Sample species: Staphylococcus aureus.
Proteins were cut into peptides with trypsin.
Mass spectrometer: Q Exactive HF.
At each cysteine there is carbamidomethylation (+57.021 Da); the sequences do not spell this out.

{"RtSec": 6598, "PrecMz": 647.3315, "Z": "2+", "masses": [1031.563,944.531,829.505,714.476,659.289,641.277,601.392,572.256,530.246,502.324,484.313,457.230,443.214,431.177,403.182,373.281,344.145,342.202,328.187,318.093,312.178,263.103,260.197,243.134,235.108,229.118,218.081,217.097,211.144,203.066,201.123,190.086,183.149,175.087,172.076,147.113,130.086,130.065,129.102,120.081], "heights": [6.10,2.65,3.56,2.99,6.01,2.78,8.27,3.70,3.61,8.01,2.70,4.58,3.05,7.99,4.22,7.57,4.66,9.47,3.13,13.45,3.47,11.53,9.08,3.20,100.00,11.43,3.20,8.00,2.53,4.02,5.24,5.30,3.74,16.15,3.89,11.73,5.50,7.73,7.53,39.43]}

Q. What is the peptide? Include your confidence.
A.
* DFSDDIVELLK (very strong)

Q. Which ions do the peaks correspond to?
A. immonium F at 120.081 | y1-18 at 129.102 | y1-17 at 130.086 | y1 at 147.113 | int DI-28 at 201.123 | int SD at 203.066 | int DI at 229.118 | a2 at 235.108 | int EL at 243.134 | y2 at 260.197 | b2 at 263.103 | int SDD at 318.093 | int DIV at 328.187 | int IVE at 342.202 | int DDI at 344.145 | y3 at 373.281 | int SDDI at 431.177 | int DDIV at 443.214 | int DIVE at 457.230 | y4-18 at 484.313 | y4 at 502.324 | y5 at 601.392 | y6 at 714.476 | y7 at 829.505 | y8 at 944.531 | y9 at 1031.563

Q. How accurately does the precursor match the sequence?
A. The m/z should be 647.3323 in theory, so the error is -1.2 ppm.

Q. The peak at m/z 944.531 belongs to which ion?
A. m/z 944.531, ion y8, the last 8 residues (DDIVELLK), charge 1+.

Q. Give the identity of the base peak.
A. Peak m/z 235.108 -> a2: the first 2 residues (DF), charge 1+, minus CO.

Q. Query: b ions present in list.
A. b2.